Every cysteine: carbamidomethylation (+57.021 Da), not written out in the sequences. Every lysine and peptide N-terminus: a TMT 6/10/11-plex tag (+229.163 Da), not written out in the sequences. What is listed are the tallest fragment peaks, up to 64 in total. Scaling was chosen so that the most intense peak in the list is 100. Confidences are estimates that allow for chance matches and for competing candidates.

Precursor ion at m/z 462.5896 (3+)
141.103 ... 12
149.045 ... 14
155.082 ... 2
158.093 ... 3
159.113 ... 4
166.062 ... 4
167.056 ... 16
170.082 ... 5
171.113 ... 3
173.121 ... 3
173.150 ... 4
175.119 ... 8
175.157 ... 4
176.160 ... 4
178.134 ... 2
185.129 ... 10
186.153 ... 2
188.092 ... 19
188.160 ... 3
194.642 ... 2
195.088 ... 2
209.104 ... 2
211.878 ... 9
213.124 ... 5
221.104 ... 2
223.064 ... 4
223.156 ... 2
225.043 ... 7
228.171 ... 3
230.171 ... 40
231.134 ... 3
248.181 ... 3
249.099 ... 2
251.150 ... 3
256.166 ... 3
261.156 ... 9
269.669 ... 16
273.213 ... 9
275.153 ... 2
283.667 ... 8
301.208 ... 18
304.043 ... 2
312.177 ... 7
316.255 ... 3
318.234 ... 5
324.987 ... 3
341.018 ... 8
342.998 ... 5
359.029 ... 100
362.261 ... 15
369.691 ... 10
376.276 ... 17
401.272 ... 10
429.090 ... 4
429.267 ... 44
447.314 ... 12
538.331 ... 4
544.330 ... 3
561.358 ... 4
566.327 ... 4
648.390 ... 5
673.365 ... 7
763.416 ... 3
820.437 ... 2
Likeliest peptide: AQHGDSNAK
Match confidence: firm, 99%
Mods: only the fixed ones; Formula: C52[13C]8H98N16[15N]2O19; Bond coverage: 8 of 8; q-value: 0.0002; Species: Mus musculus; Observed mass: 1384.747 Da; Residues the ladder does not order: none
Annotated peaks: 230.171 = tag ion; 273.213 = a1; 275.153 = b3-NH3²⁺; 283.667 = b3²⁺; 301.208 = b1; 312.177 = b4²⁺; 369.691 = b5²⁺; 376.276 = y1; 401.272 = a2; 429.267 = b2; 447.314 = y2; 538.331 = a3; 544.330 = y3-NH3; 561.358 = y3; 566.327 = b3; 648.390 = y4; 763.416 = y5; 820.437 = y6

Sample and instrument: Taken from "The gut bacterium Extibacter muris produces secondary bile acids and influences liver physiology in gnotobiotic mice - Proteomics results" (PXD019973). Sample organism: Mus musculus. The sample: material: liver. The proteins underwent trypsin digestion. Mass spectrometer: Q Exactive HF.